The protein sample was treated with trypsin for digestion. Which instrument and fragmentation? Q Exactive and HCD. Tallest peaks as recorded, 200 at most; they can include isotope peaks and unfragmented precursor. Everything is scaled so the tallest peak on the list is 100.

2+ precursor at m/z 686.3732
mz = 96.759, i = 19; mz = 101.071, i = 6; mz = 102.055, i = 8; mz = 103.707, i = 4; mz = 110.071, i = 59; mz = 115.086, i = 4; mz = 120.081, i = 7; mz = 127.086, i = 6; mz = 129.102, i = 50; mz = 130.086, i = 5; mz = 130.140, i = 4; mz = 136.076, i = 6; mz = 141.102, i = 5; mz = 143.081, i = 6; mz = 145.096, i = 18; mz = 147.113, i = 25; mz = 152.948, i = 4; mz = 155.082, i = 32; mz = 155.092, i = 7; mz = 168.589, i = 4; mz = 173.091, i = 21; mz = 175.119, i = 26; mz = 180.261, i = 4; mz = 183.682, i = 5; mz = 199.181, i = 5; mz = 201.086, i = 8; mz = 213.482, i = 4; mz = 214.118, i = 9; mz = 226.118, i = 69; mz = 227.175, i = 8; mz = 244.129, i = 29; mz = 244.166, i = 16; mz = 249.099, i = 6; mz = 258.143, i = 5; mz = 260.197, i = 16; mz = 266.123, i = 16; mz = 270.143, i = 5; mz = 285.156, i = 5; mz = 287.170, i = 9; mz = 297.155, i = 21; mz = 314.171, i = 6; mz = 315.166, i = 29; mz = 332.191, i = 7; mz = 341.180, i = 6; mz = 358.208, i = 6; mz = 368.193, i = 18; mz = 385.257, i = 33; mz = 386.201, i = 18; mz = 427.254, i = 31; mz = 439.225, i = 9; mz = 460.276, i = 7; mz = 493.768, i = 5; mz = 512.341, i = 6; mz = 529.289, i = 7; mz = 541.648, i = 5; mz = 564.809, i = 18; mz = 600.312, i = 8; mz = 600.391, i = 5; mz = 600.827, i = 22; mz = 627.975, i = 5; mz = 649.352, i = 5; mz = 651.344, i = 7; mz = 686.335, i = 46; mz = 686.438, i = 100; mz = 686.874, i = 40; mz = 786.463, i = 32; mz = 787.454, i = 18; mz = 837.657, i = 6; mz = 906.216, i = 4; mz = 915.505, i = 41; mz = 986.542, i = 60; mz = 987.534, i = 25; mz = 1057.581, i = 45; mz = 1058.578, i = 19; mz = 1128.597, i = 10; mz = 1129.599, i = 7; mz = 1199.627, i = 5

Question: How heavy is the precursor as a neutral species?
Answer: Neutral mass: 1370.732 Da; formula: (m/z − 1.00728) × 2.

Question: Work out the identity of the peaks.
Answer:
y1+ +R 175.119
y3+ +PL 385.257
y5+ +SK 600.391
y6+ +W 786.463
y7+ +E 915.505
y8+ +A 986.542
y8++ 493.768
y9+ +A 1057.581
y9++ 529.289
y10+ +A 1128.597
y10++ 564.809
b2+ +AT 173.091
b3+ +A 244.129
b4+ +A 315.166
b5+ +A 386.201
b2-H2O+ 155.082
b3-H2O+ 226.118
b4-H2O+ 297.155
b5-H2O+ 368.193
b6-H2O+ 439.225
a2+ 145.096
a4+ 287.170
a5+ 358.208
int AA-CO 115.086
int AA 143.081
int AE 201.086
int AAA 214.118
int AAAA 285.156
immonium E 102.055
y9+ M+1 1058.578
y10+ M+1 1129.599

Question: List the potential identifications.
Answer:
* ATAAAAEWSKPLR (prob. 99%)

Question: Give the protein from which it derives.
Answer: Aminotransferase class I/classII large domain-containing protein (TRIADDRAFT_58556, B3S311, Trichoplax adhaerens), residues 19 to 31.

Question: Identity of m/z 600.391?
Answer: m/z 600.391 corresponds to y5+, i.e. the last 5 residues (SKPLR), charge 1+.

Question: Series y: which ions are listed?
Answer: y1, y3, y5, y6, y7, y8, y9 and y10.